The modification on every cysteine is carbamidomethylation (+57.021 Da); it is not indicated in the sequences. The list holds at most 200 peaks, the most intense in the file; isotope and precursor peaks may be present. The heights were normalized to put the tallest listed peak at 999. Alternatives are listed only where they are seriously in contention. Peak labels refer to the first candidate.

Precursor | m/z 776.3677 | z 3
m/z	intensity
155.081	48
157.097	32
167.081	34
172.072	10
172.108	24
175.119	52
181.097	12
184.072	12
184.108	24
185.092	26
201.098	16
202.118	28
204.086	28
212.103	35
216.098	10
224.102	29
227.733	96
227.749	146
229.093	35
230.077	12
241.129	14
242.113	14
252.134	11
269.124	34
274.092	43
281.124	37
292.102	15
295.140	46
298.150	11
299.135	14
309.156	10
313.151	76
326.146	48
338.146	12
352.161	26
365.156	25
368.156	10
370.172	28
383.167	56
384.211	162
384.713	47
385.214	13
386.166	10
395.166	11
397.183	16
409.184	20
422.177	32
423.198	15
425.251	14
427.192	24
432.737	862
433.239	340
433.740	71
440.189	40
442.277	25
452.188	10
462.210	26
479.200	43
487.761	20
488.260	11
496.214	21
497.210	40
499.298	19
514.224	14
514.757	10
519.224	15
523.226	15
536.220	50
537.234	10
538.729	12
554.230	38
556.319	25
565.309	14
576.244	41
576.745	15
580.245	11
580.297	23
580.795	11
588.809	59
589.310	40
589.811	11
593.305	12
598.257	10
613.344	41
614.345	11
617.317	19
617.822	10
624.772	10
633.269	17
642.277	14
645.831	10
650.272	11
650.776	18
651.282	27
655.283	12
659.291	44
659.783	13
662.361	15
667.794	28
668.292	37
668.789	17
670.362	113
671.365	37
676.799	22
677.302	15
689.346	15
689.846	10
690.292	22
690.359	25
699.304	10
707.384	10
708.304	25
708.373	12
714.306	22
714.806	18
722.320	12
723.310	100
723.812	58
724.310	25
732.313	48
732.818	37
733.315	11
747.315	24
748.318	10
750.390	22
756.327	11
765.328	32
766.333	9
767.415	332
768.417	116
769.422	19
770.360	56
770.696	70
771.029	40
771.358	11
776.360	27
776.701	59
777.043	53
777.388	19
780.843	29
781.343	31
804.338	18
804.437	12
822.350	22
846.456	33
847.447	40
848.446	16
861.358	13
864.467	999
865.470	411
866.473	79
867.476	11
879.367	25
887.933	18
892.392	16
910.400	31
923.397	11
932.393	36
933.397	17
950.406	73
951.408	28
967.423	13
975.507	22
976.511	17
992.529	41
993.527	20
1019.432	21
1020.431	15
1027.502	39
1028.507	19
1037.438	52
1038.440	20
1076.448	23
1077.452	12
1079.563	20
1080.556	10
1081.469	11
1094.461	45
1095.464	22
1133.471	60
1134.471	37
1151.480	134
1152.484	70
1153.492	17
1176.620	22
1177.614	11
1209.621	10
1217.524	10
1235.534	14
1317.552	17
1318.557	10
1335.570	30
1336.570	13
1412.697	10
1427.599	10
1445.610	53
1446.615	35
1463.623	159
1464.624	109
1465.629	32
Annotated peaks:
155.08 internal GP
157.10 internal PS-CO
167.08 internal PS-H2O
172.07 b3
175.12 y1
185.09 internal PS
201.10 a4
212.10 internal GGP
216.10 internal SQ
224.10 internal GPS-H2O
229.09 b4
242.11 internal GPS
252.13 internal PPG
269.12 internal GGGP
295.14 internal PSQ-H2O
298.15 a5
299.14 internal SGGP
309.16 internal PPGG
313.15 internal PSQ
326.15 b5
365.16 b6-H2O
370.17 internal GPSQ
383.17 b6
384.21 y9(2+)
384.71 y9(2+) isotope
385.21 y9(2+) 2nd isotope
397.18 internal PGGGGA
422.18 b7-H2O
423.20 internal PGGGGP
425.25 y4-NH3
432.74 y10(2+)
433.24 y10(2+) isotope
433.74 y10(2+) 2nd isotope
440.19 b7
442.28 y4
479.20 b8-H2O
497.21 b8
499.30 y5
536.22 b9-H2O
554.23 b9
556.32 y6
580.30 y13-NH3(2+)
580.80 y13-NH3(2+) isotope
588.81 y13(2+)
589.31 y13(2+) isotope
589.81 y13(2+) 2nd isotope
613.34 y7
614.35 y7 isotope
617.32 y14(2+)
617.82 y14(2+) isotope
633.27 b10-H2O
645.83 y15(2+)
651.28 b10
670.36 y8
671.37 y8 isotope
689.35 y16(2+)
689.85 y16(2+) isotope
690.29 b11-H2O
708.30 b11
747.32 b12-H2O
748.32 b12-H2O isotope
750.39 y9-NH3
765.33 b12
766.33 b12 isotope
767.42 y9
768.42 y9 isotope
769.42 y9 2nd isotope
770.36 p-H2O(3+)
770.70 p-H2O(3+) isotope
771.03 p-H2O(3+) 2nd isotope
771.36 p-H2O(3+) 3rd isotope
804.34 b13-H2O
822.35 b13
847.45 y10-NH3
848.45 y10-NH3 isotope
861.36 b14-H2O
864.47 y10
865.47 y10 isotope
866.47 y10 2nd isotope
867.48 y10 3rd isotope
879.37 b14
932.39 b15-H2O
933.40 b15-H2O isotope
950.41 b15
951.41 b15 isotope
975.51 y11-NH3
976.51 y11-NH3 isotope
992.53 y11
993.53 y11 isotope
1019.43 b16-H2O
1020.43 b16-H2O isotope
1037.44 b16
1038.44 b16 isotope
1076.45 b17-H2O
1077.45 b17-H2O isotope
1079.56 y12
1094.46 b17
1095.46 b17 isotope
1133.47 b18-H2O
1134.47 b18-H2O isotope
1151.48 b18
1152.48 b18 isotope
1153.49 b18 2nd isotope
1176.62 y13
1177.61 y13 isotope
1317.55 b20-H2O
1318.56 b20-H2O isotope
1335.57 b20
1336.57 b20 isotope
1445.61 b21-H2O
1446.62 b21-H2O isotope
1463.62 b21
1464.62 b21 isotope
1465.63 b21 2nd isotope
Putative IDs: {"GGGGPGGGGPGGGGASGGPSQPPGGGGPGIR": "confident, 99%"}
Bonds covered: 26 of 30; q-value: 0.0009; Residues whose order the peaks leave open: P28-I30

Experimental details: The peptides result from digestion with trypsin. Spectra were acquired by HCD fragmentation.